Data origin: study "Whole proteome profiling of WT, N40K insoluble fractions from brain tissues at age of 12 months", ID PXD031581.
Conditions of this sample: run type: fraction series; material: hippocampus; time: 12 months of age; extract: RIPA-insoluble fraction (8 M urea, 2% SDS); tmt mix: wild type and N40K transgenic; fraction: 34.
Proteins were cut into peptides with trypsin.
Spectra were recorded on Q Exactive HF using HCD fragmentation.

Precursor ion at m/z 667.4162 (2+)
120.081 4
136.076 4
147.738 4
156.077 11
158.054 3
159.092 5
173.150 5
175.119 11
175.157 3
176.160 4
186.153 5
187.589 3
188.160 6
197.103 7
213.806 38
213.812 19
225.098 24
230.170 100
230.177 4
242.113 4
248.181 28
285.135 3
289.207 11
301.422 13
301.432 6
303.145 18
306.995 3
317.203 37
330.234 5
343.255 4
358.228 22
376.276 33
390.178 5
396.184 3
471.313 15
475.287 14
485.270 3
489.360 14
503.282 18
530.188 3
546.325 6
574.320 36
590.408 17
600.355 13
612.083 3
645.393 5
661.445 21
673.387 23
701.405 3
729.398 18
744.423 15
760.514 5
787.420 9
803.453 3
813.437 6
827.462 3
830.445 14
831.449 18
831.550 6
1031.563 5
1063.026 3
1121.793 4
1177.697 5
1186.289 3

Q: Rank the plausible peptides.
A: [TMT6plex]-SWAVATLK[TMT6plex] (very strong)

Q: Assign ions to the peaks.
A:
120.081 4 unassigned
136.076 4 unassigned
147.738 4 unassigned
156.077 11 unassigned
158.054 3 unassigned
159.092 5 imm(W)
173.150 5 unassigned
175.119 11 unassigned
175.157 3 unassigned
176.160 4 unassigned
186.153 5 unassigned
187.589 3 unassigned
188.160 6 unassigned
197.103 7 unassigned
213.806 38 unassigned
213.812 19 unassigned
225.098 24 unassigned
230.170 100 intact tag
230.177 4 unassigned
242.113 4 unassigned
248.181 28 unassigned
285.135 3 unassigned
289.207 11 a1
301.422 13 unassigned
301.432 6 unassigned
303.145 18 unassigned
306.995 3 unassigned
317.203 37 b1
330.234 5 unassigned
343.255 4 unassigned
358.228 22 unassigned
376.276 33 y1
390.178 5 unassigned
396.184 3 unassigned
471.313 15 unassigned
475.287 14 a2
485.270 3 b2-H2O
489.360 14 y2
503.282 18 b2
530.188 3 unassigned
546.325 6 a3
574.320 36 b3
590.408 17 y3
600.355 13 unassigned
612.083 3 unassigned
645.393 5 a4
661.445 21 y4
673.387 23 b4
701.405 3 unassigned
729.398 18 unassigned
744.423 15 b5
760.514 5 y5
787.420 9 unassigned
803.453 3 unassigned
813.437 6 unassigned
827.462 3 b6-H2O
830.445 14 unassigned
831.449 18 unassigned
831.550 6 y6
1031.563 5 unassigned
1063.026 3 unassigned
1121.793 4 unassigned
1177.697 5 unassigned
1186.289 3 unassigned

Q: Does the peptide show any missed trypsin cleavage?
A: Missed cleavages: none.

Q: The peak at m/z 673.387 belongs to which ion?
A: Peak at m/z 673.387, assigned b4: the first 4 residues (SWAV), charge 1+.

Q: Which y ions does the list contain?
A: y1, y2, y3, y4, y5 and y6.